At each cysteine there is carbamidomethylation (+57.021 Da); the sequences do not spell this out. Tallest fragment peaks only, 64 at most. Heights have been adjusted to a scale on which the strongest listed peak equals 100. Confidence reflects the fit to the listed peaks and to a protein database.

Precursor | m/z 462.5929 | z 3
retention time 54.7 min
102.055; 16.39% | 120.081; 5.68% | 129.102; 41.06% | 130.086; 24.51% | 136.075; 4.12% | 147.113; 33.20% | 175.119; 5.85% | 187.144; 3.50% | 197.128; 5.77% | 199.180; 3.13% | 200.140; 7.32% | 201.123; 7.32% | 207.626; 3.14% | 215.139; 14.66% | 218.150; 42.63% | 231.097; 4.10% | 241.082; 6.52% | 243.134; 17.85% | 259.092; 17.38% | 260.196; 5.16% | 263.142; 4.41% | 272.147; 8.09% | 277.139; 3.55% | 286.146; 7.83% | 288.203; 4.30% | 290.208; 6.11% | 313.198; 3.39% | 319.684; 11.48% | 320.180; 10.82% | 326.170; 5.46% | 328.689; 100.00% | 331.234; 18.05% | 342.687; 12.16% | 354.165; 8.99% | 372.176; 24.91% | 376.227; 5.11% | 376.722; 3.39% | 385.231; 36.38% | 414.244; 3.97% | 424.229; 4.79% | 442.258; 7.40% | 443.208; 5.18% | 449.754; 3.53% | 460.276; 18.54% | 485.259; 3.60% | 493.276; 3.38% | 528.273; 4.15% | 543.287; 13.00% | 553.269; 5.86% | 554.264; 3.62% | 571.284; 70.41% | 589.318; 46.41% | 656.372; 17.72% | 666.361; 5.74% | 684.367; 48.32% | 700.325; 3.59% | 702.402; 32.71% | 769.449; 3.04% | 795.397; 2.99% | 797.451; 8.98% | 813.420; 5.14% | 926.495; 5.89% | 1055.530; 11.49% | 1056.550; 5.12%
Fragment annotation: y1 +K (147.11) | y2 +A (218.15) | y3 +I (331.23) | y4 +E (460.28) | y5 +E (589.32) | y6 +L (702.40) | b2 +(fo)-KR (313.20) | b4 +EE (571.28) | b4++ (286.15) | b5 +I (684.37) | b5++ (342.69) | b6 +L (797.45) | b7 +E (926.50) | b8 +E (1055.53) | b8++ (528.27) | y1-NH3 (130.09) | y2-H2O (200.14) | y2-NH3 (201.12) | y9-NH3 (1056.55) | b3-H2O (424.23) | b4-H2O (553.27) | b4-H2O++ (277.14) | b5-H2O (666.36) | a1 (129.10) | a3 (414.24) | a4 (543.29) | a5 (656.37) | int(EI-CO) (215.14) | int(EE-CO) (231.10) | int(EE-H2O) (241.08) | int(EI) (243.13) | int(EE) (259.09) | int(EEI-H2O) (354.17) | int(EEI) (372.18) | int(EEIL) (485.26) | E immonium (102.06)
Peptide: (fo)-KREEILEEIAK - 80% / K(fo)REEILEEIAK - 5%
Source protein: RNA-binding protein 47 (RBM47, A0AV96); Protein positions: 163-173; Taxon: Homo sapiens

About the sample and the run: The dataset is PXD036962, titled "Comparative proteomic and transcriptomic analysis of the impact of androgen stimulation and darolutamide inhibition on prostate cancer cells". The biological source of the sample is Homo sapiens. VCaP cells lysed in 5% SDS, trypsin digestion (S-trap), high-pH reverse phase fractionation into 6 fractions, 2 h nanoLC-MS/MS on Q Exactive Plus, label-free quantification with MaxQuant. Recorded for this sample: strain: VCaP; material: prostate cancer cell line. Enzymatic digestion was performed using trypsin. Data were collected with HCD fragmentation on Q Exactive Plus.